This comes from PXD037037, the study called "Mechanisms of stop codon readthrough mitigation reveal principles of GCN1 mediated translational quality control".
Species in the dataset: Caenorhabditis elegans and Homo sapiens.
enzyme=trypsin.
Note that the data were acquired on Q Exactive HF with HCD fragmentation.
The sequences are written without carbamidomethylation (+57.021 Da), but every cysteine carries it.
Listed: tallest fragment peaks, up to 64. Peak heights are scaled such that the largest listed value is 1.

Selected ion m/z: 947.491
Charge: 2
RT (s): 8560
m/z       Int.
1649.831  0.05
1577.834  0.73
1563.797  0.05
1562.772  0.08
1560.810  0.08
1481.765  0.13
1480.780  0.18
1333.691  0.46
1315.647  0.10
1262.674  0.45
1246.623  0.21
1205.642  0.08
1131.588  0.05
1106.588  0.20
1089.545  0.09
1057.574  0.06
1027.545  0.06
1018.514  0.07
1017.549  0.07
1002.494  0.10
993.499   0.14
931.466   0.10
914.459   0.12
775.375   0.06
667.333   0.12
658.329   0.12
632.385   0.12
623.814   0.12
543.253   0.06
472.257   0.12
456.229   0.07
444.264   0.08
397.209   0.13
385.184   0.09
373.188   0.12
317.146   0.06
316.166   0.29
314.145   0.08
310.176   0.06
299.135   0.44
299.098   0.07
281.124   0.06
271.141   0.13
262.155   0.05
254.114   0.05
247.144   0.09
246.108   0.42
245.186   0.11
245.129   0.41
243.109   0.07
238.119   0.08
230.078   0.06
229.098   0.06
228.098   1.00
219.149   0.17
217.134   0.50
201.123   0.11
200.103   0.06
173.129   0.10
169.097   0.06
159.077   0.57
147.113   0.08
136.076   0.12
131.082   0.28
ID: SASAPFAGVIRFENDSLL
Confidence: secure
Lower-ranked matches: -
Elemental formula: C85H132N22O27
Cleavages seen: 11 of 17
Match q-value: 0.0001
Peak labels: 245.186 y(2); 993.499 y(8); 1106.588 y(9); 1262.674 y(11); 1480.780 y(13); 1577.834 y(14); 159.077 b(2); 246.108 b(3); 317.146 b(4); 1057.574 b(11); 1333.691 b(13); 1562.772 b(15); 1560.810 y(14)-NH3; 228.098 b(3)-H2O; 299.135 b(4)-H2O; 543.253 b(6)-H2O; 131.082 a(2); 169.097 int. AP; 173.129 int. SL-CO; 201.123 int. SL; 217.134 int. PF-CO; 230.078 int. ND; 245.129 int. PF; 316.166 int. APF; 373.188 int. PFAG; 472.257 int. PFAGV; 229.098 b(3)-H2O 13C